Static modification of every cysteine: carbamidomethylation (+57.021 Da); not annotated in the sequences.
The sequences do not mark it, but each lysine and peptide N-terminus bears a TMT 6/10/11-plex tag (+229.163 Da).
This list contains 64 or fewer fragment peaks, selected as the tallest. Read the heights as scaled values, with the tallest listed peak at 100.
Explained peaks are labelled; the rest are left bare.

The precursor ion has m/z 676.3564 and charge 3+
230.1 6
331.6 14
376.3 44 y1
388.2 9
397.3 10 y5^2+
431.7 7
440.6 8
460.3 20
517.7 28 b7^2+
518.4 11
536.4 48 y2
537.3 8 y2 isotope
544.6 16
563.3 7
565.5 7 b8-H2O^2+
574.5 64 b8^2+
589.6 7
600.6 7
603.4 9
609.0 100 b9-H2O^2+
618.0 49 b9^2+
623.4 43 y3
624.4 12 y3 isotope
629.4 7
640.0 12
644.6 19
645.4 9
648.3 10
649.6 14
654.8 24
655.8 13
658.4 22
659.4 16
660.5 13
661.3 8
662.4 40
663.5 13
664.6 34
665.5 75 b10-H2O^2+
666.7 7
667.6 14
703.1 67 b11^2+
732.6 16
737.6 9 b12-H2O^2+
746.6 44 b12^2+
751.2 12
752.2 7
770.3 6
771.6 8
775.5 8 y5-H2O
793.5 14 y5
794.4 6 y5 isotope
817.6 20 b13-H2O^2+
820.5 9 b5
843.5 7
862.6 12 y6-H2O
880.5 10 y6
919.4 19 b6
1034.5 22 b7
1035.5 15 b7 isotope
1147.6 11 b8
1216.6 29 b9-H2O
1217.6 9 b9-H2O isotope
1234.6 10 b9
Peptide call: ISM[Oxidation]QDVDLSLGSCK
How sure: 99%
Not ruled out: n/a
Mods: oxidation on M3 | Theoretical neutral mass: 2026.0481 Da | Error: -0.3 ppm | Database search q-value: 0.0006 | Protein's organism: Mus musculus | Residues whose order the peaks leave open: I1-D5, L10-G11

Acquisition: The biological material was derived from Mus musculus. Protease used: trypsin. Acquisition: CID on Orbitrap Fusion Lumos. Fragments were measured at unit resolution, so match them within 0.5 m/z.